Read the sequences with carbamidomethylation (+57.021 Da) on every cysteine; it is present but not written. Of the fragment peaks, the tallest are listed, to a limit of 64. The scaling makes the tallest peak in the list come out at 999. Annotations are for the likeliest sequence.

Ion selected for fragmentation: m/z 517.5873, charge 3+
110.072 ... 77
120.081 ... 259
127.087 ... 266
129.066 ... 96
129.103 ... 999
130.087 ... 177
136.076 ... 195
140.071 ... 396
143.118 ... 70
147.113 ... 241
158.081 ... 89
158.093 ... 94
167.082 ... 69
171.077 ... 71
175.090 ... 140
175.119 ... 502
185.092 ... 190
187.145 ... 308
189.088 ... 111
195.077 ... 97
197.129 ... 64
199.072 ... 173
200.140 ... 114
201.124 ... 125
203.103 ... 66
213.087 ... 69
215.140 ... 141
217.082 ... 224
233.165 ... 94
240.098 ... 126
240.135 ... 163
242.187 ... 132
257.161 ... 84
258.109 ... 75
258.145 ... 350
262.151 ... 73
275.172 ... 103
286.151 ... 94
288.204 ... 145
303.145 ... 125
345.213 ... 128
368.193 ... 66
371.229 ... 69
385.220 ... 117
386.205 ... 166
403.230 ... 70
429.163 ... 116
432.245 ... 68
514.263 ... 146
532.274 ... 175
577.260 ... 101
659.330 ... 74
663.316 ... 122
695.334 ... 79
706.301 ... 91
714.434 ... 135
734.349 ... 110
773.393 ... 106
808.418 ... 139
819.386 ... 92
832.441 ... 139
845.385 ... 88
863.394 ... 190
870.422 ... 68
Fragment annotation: y1 +K = 147.113; y2 +Q = 275.172; y3 +Q = 403.230; y4 +E = 532.274; y5 +M = 663.316; y6 +A = 734.349; y7 +E = 863.394; y1-H2O = 129.103; y1-NH3 = 130.087; y2-H2O = 257.161; y2-NH3 = 258.145; y3-H2O = 385.220; y3-NH3 = 386.205; y4-H2O = 514.263; y7-H2O = 845.385; b2-H2O = 213.087; b4-H2O = 429.163; b8-H2O = 870.422; a2 = 203.103; internal-ELK = 371.229
Ranked matches:
1. ETSELKEAMEQQK, 99%
PTMs: none
Theoretical neutral mass: 1549.7294 Da
Intensity explained: 37%
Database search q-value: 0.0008
Protein match: Ribosome-binding protein 1 (Rrbp1, Q99PL5)
Position in protein: 1202-1214
Taxon: Mus musculus
Precursor neutral mass: 1549.740 Da
Residues the ladder does not order: E1-K6

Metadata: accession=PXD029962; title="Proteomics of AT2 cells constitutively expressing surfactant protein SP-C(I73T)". The sample under study is from Mus musculus. Sample details: strain: C57BL/6J; material: isolated lung alveolar type 2 cells; genotype: Sftpc I73T knock-in with Emc3 deletion in AT2 cells (I73T/CreERT;Emc3 flox/flox). Proteins were subjected to digestion with trypsin. MS2 spectra: HCD, acquired on Q Exactive HF.